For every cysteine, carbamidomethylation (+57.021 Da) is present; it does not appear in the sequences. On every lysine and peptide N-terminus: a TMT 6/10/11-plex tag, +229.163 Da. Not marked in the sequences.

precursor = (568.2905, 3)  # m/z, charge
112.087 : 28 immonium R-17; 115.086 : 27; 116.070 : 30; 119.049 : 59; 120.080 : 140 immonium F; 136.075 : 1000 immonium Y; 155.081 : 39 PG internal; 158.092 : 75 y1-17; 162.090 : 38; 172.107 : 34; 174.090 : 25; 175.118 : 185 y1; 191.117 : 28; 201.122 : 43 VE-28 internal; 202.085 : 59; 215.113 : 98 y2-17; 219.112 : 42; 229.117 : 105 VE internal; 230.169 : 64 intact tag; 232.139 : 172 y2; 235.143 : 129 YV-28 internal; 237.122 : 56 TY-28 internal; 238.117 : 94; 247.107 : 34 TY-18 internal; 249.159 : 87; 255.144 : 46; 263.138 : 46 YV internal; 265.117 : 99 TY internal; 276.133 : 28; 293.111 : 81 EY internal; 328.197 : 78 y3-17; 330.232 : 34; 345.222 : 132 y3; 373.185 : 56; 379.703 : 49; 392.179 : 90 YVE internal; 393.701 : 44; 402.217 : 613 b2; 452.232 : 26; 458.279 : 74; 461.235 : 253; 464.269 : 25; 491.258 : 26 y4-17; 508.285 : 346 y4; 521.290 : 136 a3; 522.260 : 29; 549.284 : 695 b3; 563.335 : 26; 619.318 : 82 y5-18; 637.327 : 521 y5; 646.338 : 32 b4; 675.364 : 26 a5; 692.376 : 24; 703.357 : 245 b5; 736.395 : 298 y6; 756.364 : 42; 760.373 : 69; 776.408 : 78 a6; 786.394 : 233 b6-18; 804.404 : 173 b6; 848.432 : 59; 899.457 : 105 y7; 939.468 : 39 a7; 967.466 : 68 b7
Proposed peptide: GDFPGTYVEYIGR (confidence 99%)
Modifications: only the fixed ones
Elemental formula: C76[13C]4H116N17[15N]O23
Theoretical neutral mass: 1701.8565 Da
Precursor mass error: -4.0 ppm
Intensity explained: 82%
Bonds covered: 11 of 12
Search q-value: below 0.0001
Taxon: Mus musculus
Precursor neutral mass: 1701.850 Da
Residues whose order the peaks leave open: G1-D2

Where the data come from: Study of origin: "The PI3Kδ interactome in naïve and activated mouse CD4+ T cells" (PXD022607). Sample organism: Mus musculus. Conditions of this sample: material: CD4+ T cell blasts; extract: streptavidin affinity purification; mixed: p110δ-AviTag vs control pull-down, unstimulated vs TCR-stimulated. Enzyme: trypsin. Recorded with HCD fragmentation (instrument: Q Exactive Plus).